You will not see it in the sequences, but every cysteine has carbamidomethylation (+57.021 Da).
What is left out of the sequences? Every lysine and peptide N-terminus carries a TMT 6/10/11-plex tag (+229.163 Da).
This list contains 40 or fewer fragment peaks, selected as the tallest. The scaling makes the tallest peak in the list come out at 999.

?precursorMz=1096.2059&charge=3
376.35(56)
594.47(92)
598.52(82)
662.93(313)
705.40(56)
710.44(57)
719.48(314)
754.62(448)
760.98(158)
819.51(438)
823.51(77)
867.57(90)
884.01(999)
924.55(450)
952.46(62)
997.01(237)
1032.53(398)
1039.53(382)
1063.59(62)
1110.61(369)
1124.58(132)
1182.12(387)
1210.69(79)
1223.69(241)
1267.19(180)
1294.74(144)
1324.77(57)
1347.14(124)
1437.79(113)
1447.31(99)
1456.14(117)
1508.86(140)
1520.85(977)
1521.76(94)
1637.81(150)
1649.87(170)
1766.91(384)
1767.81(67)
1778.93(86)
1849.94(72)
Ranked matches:
- QLSQHEENELAEEPEALADGLCSMK	0.98
Mods: only the fixed ones
Error: +1.8 ppm
Matched intensity: 99%
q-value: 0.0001
Species: Homo sapiens
Measured neutral mass: 3285.596 Da
Residues the ladder does not order: Q1-H5, E7-N8, P14-E15, S23-M24
Assigned peaks:
- y1, 376.35
- y3, 594.47
- b8^2, 598.52
- b9^2, 662.93
- b10-18^2, 710.44
- b10^2, 719.48
- y4, 754.62
- y12^2, 760.98
- b12^2, 819.51
- b5, 823.51
- y5, 867.57
- b13^2, 884.01
- y6, 924.55
- b6, 952.46
- b15^2, 997.01
- b16^2, 1032.53
- y7, 1039.53
- b7-18, 1063.59
- y8, 1110.61
- b18^2, 1124.58
- b19^2, 1182.12
- b20^2, 1210.69
- y9, 1223.69
- b21^2, 1267.19
- y10, 1294.74
- b9, 1324.77
- b22^2, 1347.14
- b10, 1437.79
- b24-18^2, 1447.31
- b24^2, 1456.14
- b11, 1508.86
- y12, 1520.85
- y12 iso1, 1521.76
- b12, 1637.81
- y13, 1649.87
- b13, 1766.91
- b13 iso1, 1767.81
- y14, 1778.93
- y15, 1849.94

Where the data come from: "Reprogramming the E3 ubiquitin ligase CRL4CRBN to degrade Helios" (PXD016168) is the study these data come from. The sample under study is from Homo sapiens. Conditions of this sample: run type: fraction series; strain: Jurkat; material: cells; health: T-cell acute lymphoblastic leukemia cell line; time: 4 hours; tmt channels: vehicle (DMSO) x3, ALV1 1 µM, ALV2 1 µM; fraction: 10. The digestion used trypsin. Recorded with CID fragmentation (instrument: Orbitrap Fusion Lumos). Fragment tolerance: 0.5 m/z.